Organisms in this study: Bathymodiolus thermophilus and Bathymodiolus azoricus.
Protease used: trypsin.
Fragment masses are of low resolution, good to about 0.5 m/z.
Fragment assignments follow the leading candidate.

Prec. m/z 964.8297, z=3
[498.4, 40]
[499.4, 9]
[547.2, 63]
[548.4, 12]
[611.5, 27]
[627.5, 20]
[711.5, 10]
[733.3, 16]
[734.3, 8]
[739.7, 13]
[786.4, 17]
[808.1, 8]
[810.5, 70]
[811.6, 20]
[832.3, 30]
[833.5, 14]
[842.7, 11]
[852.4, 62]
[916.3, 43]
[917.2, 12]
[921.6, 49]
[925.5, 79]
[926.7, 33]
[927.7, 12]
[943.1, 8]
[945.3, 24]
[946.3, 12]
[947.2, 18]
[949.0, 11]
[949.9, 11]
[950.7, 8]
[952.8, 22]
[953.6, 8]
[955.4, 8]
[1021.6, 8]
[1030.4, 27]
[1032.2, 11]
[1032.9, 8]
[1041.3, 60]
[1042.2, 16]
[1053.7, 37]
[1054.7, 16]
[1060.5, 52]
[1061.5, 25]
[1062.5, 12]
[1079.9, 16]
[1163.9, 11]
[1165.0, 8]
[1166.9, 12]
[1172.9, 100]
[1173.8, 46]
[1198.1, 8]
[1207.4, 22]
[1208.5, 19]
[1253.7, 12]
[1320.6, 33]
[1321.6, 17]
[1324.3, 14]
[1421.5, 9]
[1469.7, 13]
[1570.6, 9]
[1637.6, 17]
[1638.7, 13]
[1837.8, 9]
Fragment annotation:
  498.4 y4+
  611.5 y5+ +L
  810.5 y7+ +AQ
  925.5 y8+ +D
  1053.7 y9+ +K
  1166.9 y10+ +L
  1253.7 y11+ +S
  627.5 y11++
  786.4 y14++ +TTD
  842.7 y15++ +L
  916.3 y16++ +F
  1030.4 y18++ +LD
  1079.9 y19++ +V
  1172.9 y20++ +W
  1324.3 y23++ +STD
  921.6 y24+++ +N
  1198.1 b21++
  1163.9 y20-H2O++
  1032.9 b18-H2O++
  499.4 y4+ iso1
  811.6 y7+ iso1
  926.7 y8+ iso1
  1054.7 y9+ iso1
Rank 1: MNSTDWVLDFLTTDSLKDAQLPIIR
Match probability: 99%
Other possibilities: -
Modifications: none
Elemental formula: C129H206N32O41S
Calculated monoisotopic mass: 2891.4739 Da
Matched intensity: 46%
Neutral mass: 2891.467 Da